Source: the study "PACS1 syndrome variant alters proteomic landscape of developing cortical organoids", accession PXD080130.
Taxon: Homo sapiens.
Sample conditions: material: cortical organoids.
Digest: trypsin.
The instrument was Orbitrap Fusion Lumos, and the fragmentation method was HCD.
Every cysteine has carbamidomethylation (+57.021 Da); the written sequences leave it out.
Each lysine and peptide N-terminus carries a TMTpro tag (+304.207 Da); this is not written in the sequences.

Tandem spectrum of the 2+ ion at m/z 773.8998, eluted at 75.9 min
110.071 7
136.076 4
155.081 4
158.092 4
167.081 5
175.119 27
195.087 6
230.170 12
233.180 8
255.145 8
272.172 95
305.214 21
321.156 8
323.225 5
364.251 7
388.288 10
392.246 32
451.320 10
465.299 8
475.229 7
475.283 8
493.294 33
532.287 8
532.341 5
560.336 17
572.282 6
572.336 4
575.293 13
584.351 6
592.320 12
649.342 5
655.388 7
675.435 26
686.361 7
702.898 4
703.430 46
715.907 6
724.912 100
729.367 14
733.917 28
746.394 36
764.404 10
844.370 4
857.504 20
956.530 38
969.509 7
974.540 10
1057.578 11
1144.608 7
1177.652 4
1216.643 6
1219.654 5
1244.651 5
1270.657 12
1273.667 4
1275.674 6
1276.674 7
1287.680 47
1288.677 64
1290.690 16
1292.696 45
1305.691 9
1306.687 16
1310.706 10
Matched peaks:
155.081 internal PG
158.092 y1-17
175.119 y1
255.145 y2-17
272.172 y2
305.214 cleaved tag
364.251 a1
392.246 b1
465.299 a2
475.283 b2-18
493.294 b2
572.336 b3-18
592.320 y6-98
649.342 y7-98
675.435 a4
703.430 b4
724.912 prec-98^2
746.394 y8-98
844.370 y8
857.504 b6
956.530 y10-98
1057.578 y11-98
1177.652 b10-98
Putative peptide: STPLPGPPGS(+79.97)PR
Estimated probability: 99%
Mods: phosphorylation on S10
Elemental formula: C59[13C]7H109N16[15N]2O22P
Calculated monoisotopic mass: 1545.7877 Da
Precursor error: -1.7 ppm
Share of listed intensity explained: 53%
Cleavages seen: 6 of 11
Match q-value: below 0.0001
Protein: Serine/threonine-protein kinase BRSK1 (BRSK1, Q8TDC3)
Residues: 499-510
Observed mass: 1545.785 Da
Order taken from the database: P3-L4, P5-G6, P7-S10